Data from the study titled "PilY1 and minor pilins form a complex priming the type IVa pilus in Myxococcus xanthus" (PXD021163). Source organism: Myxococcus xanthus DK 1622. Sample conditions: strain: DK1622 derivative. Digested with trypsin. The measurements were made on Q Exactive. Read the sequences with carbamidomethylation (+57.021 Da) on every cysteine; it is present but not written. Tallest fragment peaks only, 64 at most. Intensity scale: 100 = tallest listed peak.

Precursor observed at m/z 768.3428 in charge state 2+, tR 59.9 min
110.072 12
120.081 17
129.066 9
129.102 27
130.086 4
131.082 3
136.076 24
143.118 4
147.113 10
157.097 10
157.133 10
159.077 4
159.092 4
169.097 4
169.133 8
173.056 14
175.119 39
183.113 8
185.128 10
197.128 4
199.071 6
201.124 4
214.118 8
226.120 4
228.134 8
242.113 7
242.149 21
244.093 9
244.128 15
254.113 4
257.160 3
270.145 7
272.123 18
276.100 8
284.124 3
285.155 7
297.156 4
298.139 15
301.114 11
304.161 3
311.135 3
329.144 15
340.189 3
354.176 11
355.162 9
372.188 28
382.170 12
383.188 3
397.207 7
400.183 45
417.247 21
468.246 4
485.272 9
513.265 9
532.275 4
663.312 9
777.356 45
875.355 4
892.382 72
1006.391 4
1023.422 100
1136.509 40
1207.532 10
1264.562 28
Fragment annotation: 1023.422 y8, 892.382 y7, 777.356 y6, 400.183 b5, 1136.509 y9, 175.119 y1, 1264.562 y11, 372.188 a5, 129.102 internal-GV-CO, 417.247 y3, 242.149 internal-GAI, 272.123 b3, 244.128 a3, 329.144 b4, 173.056 b2, 382.170 b5-H2O, 157.097 internal-GV, 1207.532 y10, 185.128 internal-AI, 157.133 internal-AI-CO, 663.312 y5, 485.272 a6, 513.265 b6, 129.066 internal-GA, 228.134 internal-VGA, 214.118 internal-GVG, 285.155 internal-GVGA, 254.113 b3-H2O, 532.275 y4, 1006.391 y8-NH3, 875.355 y7-NH3, 304.161 y2, 311.135 b4-H2O
Candidate: DGVGAIMDNMDLER (prob. 99%)
Modifications: none | Theoretical neutral mass: 1534.6756 Da | Error: -2.9 ppm | Share of listed intensity explained: 75% | Bond coverage: 12 of 13 | From protein: Elongation factor G 1 (fusA1, Q1D9P5) | Protein positions: 47-60 | Order not shown by the fragments: D1-G2